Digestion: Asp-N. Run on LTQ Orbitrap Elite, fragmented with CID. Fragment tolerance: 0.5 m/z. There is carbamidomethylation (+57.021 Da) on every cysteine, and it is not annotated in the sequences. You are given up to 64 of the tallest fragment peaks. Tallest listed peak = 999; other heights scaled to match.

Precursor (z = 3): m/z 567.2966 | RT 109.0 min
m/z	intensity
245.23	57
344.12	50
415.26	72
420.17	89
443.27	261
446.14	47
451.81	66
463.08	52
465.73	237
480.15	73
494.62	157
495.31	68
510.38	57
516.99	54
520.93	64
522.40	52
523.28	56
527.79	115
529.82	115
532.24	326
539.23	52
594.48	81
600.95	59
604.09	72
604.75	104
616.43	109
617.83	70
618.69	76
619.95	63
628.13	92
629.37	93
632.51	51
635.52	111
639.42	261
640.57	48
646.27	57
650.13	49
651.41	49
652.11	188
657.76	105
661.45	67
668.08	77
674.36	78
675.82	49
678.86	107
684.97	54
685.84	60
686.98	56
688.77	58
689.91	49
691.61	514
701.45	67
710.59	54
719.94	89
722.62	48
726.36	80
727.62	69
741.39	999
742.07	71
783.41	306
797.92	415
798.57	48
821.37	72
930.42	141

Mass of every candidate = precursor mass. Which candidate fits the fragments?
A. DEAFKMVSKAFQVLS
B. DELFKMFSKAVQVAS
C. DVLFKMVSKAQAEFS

Option A. Tally of matched b and y ions: 9 for A, 2 for B and 3 for C.

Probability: 99%
Identified fragments: b13^2 (741.39), b12^2 (691.61), b14^2 (797.92), b14^3 (532.24), b13^3 (494.62), b11^2 (628.13), b7 (821.37), b4 (463.08)